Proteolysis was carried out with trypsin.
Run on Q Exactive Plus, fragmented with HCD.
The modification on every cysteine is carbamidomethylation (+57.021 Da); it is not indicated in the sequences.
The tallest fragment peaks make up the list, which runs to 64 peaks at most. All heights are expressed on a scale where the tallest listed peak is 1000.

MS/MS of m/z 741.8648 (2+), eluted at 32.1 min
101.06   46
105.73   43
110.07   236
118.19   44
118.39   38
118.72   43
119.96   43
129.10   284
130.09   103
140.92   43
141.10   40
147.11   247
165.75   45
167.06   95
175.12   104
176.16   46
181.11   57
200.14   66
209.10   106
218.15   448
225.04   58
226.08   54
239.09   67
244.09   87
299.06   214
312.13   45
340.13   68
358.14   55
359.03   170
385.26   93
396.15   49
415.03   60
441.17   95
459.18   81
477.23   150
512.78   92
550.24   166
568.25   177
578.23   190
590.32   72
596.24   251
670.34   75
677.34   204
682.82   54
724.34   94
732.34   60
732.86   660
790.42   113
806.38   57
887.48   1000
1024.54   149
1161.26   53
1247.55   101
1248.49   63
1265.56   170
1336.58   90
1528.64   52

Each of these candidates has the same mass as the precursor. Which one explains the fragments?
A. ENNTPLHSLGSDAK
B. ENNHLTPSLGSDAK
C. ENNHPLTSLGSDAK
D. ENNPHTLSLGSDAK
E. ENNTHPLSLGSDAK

Best fit: E
How many b and y ions does each candidate match? 12 for A, 9 for B, 9 for C, 10 for D and 15 for E.

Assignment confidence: firm
Fragment annotation: {"imm(H)": 110.07, "y1-H2O": 129.10, "y1-NH3": 130.09, "y1": 147.11, "y2-H2O": 200.14, "y2": 218.15, "b2-H2O": 226.08, "b2": 244.09, "b3-H2O": 340.13, "b3": 358.14, "b4-H2O": 441.17, "b4": 459.18, "y5": 477.23, "y10(2+)": 512.78, "a5": 568.25, "b5-H2O": 578.23, "y6": 590.32, "b5": 596.24, "y7": 677.34, "prec-H2O(2+)": 732.86, "y8": 790.42, "b7": 806.38, "y9": 887.48, "y10": 1024.54, "b12-H2O": 1247.55, "b12": 1265.56}